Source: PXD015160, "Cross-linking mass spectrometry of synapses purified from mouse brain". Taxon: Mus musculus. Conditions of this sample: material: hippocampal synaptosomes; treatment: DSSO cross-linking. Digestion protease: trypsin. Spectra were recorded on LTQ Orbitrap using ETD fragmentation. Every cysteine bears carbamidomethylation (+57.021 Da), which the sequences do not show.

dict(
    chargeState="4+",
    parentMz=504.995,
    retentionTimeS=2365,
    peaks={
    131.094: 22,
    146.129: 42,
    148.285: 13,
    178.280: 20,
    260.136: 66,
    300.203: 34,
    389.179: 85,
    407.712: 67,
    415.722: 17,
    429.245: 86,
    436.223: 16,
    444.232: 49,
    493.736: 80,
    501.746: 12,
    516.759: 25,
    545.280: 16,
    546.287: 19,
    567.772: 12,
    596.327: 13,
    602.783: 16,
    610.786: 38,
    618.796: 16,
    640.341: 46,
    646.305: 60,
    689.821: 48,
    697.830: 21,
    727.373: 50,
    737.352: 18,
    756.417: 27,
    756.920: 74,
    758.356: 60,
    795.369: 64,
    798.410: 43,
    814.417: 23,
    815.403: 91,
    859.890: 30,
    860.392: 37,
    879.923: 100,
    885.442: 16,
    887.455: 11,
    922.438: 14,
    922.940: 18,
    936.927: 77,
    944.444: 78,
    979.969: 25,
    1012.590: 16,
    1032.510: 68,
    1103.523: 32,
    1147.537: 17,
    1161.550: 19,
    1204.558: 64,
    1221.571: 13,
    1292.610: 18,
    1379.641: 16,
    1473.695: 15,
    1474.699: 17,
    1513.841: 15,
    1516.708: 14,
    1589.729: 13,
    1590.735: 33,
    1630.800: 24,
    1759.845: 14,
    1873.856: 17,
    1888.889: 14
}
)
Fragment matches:
y8 887.455
z1 131.094
z2 260.136
z3 389.179
z4 545.280
z7 814.417
z7(2+) 407.712
z8(2+) 436.223
z9(2+) 493.736
z11(2+) 610.786
z12(2+) 646.305
z13(2+) 689.821
z15 1589.729
z15(2+) 795.369
z16(2+) 859.890
z18(2+) 936.927
c1 146.129
c3 300.203
c4 429.245
c6 640.341
c7 727.373
c8 798.410
c9 885.442
c10 1032.510
c10(2+) 516.759
c11 1147.537
c12 1204.558
c12(2+) 602.783
c15 1473.695
c15(2+) 737.352
c16(2+) 815.403
c17(2+) 879.923
c18(2+) 944.444
z4+H 546.287
z11+H 1221.571
z12+H 1292.610
z13+H 1379.641
z15+H 1590.735
z18+H 1873.856
z16(2+) iso1 860.392
c15 iso1 1474.699
Best match: KGPENPSASFDGTPAREEK [99%]
Monoisotopic mass: 2015.9548 Da; Explained intensity: 76%; Backbone bonds with an ion: 14 of 18; Protein: Leucine zipper protein 2 (Luzp2, Q8BGY3); Position in protein: 325-343; Order not shown by the fragments: G2-P3, N5-P6, T13-A15